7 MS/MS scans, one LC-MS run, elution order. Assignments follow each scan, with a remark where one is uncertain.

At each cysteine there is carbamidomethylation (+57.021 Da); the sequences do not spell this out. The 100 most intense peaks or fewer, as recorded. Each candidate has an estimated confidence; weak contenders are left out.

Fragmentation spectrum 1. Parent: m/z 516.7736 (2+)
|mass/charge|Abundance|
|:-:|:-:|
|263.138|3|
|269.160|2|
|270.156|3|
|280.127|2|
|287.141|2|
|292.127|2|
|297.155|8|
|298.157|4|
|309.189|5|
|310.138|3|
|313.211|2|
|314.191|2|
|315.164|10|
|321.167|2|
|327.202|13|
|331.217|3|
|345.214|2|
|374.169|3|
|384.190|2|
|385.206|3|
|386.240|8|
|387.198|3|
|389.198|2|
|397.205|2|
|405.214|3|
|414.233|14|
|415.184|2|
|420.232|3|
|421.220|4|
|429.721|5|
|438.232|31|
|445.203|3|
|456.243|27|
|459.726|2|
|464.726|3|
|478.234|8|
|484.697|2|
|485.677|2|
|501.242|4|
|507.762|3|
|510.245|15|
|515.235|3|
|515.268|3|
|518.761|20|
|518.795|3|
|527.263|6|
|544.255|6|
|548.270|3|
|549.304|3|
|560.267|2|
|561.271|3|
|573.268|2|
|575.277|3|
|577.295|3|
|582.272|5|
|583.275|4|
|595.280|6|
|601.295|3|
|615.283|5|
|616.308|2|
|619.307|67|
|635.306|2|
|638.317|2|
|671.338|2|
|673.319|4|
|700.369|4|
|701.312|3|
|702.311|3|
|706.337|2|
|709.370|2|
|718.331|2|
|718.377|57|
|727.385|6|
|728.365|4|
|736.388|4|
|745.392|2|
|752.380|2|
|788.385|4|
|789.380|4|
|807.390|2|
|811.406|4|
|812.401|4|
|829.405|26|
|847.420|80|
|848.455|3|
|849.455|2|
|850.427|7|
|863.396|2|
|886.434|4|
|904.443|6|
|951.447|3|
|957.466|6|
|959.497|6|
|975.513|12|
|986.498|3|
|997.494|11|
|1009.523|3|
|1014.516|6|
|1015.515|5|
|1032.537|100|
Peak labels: none made
Peptide candidates: unknown

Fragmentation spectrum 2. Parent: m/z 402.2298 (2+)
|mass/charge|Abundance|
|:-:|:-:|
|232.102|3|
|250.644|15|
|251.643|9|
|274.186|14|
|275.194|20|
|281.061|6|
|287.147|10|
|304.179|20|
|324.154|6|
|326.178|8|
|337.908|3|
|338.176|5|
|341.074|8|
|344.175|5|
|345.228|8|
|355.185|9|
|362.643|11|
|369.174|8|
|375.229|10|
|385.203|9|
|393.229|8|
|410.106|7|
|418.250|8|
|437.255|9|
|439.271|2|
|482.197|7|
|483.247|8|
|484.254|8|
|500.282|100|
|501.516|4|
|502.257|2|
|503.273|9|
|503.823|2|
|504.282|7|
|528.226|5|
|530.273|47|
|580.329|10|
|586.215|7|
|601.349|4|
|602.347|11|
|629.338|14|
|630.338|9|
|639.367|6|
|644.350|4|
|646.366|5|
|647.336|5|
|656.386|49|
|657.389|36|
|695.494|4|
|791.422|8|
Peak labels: none made
Peptide candidates: not identified

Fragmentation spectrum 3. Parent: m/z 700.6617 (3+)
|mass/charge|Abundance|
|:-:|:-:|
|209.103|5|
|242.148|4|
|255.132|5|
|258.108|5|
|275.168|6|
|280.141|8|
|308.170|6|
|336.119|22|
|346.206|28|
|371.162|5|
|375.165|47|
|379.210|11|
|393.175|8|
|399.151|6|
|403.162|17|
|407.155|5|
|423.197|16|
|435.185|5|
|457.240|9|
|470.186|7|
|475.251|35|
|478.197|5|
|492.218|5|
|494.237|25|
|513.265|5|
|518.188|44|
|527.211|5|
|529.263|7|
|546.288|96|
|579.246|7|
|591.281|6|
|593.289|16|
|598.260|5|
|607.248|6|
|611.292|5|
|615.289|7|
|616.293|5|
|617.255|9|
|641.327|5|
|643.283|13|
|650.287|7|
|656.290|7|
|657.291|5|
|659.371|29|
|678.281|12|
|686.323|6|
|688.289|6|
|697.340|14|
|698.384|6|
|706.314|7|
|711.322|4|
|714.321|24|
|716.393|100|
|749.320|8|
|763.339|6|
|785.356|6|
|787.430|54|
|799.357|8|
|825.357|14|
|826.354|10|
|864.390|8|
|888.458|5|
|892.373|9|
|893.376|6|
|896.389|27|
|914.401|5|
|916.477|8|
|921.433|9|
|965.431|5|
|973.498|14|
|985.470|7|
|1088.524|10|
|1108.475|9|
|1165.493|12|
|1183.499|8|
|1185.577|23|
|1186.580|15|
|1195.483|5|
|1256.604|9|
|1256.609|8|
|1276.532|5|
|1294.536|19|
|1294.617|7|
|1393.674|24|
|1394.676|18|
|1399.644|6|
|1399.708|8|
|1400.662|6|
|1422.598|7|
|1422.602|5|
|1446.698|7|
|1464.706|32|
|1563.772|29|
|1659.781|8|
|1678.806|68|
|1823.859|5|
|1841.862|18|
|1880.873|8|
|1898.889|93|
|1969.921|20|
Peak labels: none made
Peptide candidates: no confident match
Part of the spectrum fits: EAGYDVAHAPDGEAGLAEAQK [z=3] - b3 258.108 | y3 346.206 | y4 475.251 | y5 546.288 | y6 659.371 | y7 716.393 | y8 787.430 | b9 914.401 | y9 916.477 | y10 973.498 | y11 1088.524 | b12 1183.499 | y12 1185.577 | y13 1256.609 | y14 1393.674 | y15 1464.706 | y16 1563.772 | y17 1678.806 | y18 1841.862 | y19 1898.889 | y20 1969.921

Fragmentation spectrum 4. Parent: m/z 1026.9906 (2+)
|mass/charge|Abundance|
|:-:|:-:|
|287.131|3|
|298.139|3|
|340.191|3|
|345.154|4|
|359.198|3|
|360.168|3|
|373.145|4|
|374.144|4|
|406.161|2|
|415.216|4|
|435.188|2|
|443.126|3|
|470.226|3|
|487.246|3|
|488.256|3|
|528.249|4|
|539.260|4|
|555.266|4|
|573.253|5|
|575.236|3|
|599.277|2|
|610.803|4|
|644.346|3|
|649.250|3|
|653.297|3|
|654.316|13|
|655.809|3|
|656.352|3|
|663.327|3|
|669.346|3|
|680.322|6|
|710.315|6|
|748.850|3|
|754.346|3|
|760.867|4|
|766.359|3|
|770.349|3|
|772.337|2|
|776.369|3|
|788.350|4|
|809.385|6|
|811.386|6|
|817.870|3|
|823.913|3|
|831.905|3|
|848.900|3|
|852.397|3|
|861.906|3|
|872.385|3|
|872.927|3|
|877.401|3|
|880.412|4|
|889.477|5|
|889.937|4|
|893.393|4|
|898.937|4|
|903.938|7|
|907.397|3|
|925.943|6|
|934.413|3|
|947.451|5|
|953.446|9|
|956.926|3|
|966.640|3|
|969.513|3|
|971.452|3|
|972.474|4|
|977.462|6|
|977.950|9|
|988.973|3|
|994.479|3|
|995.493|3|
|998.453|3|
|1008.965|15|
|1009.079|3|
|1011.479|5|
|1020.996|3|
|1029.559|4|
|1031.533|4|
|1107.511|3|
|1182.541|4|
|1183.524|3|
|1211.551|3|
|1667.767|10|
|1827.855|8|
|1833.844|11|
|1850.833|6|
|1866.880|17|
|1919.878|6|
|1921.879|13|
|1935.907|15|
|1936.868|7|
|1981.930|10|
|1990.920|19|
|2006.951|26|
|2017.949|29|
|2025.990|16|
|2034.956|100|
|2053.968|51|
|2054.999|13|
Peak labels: none made
Peptide candidates: no reliable match

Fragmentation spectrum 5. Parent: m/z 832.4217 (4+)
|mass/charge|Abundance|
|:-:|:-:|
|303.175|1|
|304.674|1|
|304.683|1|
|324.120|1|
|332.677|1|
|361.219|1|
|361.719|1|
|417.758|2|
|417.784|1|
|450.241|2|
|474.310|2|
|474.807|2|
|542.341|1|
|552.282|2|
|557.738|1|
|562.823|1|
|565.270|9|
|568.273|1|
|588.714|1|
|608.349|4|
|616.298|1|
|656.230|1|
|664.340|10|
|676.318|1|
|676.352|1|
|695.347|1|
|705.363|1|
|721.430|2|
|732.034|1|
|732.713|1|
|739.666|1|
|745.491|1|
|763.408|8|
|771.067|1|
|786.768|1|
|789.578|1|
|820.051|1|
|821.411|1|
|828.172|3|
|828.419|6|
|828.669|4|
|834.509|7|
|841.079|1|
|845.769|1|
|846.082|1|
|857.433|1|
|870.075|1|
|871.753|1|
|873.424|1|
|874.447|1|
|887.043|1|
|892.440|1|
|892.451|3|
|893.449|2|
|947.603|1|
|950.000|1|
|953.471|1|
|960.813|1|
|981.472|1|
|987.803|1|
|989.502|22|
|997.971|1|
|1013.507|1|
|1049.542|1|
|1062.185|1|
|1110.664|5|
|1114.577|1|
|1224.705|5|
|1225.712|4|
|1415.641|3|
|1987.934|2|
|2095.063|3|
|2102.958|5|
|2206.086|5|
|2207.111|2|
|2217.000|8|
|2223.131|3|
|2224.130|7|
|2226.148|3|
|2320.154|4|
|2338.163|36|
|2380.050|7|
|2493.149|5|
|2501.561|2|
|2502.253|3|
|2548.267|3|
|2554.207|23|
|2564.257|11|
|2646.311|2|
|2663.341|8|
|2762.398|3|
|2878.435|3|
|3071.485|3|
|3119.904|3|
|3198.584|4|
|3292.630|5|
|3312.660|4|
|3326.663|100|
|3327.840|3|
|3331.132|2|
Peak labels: none made
Peptide candidates: no peptide assigned
Part of the spectrum fits: KQLTHLLIYNNGEHPHQAQNPEVVDFAGR [z=4] - y3 303.175 | y5 565.270 | b5 608.349 | y6 664.340 | b6 721.430 | y7 763.408 | y8 892.451 | b8 947.603 | y9 989.502 | b9 1110.664 | b10 1224.705 | y18 1987.934 | b19 2223.131

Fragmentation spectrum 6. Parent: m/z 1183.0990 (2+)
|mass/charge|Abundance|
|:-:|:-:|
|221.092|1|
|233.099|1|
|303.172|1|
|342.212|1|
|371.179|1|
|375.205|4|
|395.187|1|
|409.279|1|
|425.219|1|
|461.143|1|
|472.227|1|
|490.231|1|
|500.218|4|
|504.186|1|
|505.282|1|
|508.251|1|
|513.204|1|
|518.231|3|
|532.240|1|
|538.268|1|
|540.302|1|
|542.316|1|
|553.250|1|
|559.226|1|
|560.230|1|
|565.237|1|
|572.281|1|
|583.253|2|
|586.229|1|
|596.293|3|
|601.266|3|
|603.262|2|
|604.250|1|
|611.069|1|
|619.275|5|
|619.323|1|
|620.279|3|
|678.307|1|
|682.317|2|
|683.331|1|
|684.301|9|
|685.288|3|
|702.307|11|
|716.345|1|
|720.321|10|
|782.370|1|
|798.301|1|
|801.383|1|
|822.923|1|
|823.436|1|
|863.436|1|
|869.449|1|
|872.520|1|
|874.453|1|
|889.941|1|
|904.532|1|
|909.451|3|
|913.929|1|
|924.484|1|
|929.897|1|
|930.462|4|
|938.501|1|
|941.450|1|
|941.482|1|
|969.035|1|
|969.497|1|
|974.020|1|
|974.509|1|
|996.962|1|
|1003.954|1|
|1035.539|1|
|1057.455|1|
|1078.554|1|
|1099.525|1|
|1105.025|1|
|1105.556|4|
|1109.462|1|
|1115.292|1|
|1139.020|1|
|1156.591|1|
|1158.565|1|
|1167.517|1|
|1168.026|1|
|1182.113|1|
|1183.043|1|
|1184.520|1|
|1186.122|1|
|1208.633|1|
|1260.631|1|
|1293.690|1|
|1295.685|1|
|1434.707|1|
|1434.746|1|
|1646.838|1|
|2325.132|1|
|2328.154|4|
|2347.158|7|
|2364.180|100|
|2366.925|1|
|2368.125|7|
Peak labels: none made
Peptide candidates: unidentified
Part of the spectrum fits: EGMTVTTPILDTPVQVSGYMPK [z=2] - y3 375.205 | b5 518.231 | y4 538.268 | b6 619.275 | b7 720.321 | y8 909.451 | b9 930.462 | b11 1158.565

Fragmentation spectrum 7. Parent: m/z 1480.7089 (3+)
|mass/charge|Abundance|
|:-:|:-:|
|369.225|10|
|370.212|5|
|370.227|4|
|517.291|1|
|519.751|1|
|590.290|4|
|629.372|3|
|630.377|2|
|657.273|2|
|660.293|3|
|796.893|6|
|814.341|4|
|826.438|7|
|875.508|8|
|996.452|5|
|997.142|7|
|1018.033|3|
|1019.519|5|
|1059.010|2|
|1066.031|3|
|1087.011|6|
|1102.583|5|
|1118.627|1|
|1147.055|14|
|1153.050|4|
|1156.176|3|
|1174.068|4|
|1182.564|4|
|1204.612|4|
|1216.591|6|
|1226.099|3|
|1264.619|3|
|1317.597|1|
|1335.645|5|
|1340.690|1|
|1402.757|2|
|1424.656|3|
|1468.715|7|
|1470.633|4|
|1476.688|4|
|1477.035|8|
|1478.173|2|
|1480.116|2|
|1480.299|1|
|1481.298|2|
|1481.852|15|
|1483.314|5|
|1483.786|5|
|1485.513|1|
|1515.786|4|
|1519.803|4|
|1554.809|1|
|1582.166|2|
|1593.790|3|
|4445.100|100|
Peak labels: y3 369.225 | y7 875.508 | y27²⁺ 1468.715 | b22-H2O²⁺ 1216.591 | y11 1335.645 | b5 590.290 | y3+i 370.227 | y13-NH3 1476.688 | y5 629.372 | y10 1264.619 | y5+i 630.377
Peptide candidates:
  FNTINTVSYDHPDPSIFTVLTSPSDTPGTANCDFVIFPPR (confidence 0.60)
  other (confidence 0.40)

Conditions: The sample material stems from Caulobacter vibrioides NA1000. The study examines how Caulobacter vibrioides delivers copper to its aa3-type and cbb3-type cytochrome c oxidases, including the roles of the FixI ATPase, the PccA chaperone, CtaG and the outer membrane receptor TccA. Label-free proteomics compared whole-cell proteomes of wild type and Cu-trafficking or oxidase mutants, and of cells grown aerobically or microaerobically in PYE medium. Sample details: strain: NA1000; material: whole cells. The protein sample was treated with trypsin for digestion. Data acquired on timsTOF Pro.